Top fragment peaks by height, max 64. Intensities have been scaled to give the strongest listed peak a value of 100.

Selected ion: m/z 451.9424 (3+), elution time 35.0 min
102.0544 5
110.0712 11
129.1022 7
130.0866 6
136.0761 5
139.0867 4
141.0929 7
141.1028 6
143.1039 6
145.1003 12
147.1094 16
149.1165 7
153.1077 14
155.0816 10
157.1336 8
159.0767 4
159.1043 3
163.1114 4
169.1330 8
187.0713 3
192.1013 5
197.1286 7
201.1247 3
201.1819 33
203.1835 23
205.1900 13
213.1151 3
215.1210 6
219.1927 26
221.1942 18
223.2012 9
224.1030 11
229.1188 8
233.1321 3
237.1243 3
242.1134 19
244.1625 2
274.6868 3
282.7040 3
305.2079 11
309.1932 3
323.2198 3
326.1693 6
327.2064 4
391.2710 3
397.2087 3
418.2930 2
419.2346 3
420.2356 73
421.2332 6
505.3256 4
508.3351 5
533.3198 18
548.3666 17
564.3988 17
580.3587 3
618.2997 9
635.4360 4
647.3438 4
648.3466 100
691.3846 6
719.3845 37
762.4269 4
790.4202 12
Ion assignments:
564.3988	y2
282.7040	y2++
635.4360	y3
420.2356	b1
533.3198	b2
648.3466	b3
719.3845	b4
790.4202	b5
505.3256	a2
691.3846	a4
762.4269	a5
What it could be: {"(itraq8)-DIDAALK(itraq8)": 0.95}
Modified residues: an iTRAQ 8-plex tag on the N-terminus and an iTRAQ 8-plex tag on K7; Calculated mass: 1352.8125 Da; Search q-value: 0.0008; Observed mass: 1352.805 Da

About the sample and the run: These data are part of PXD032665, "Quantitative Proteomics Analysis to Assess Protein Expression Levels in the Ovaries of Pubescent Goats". The sample comes from Capra hircus. Conditions of this sample: strain: Anhui white goat; material: ovary; itraq mix: prepubertal and pubertal ovaries. Proteins were subjected to digestion with trypsin. The instrument was Q Exactive HF.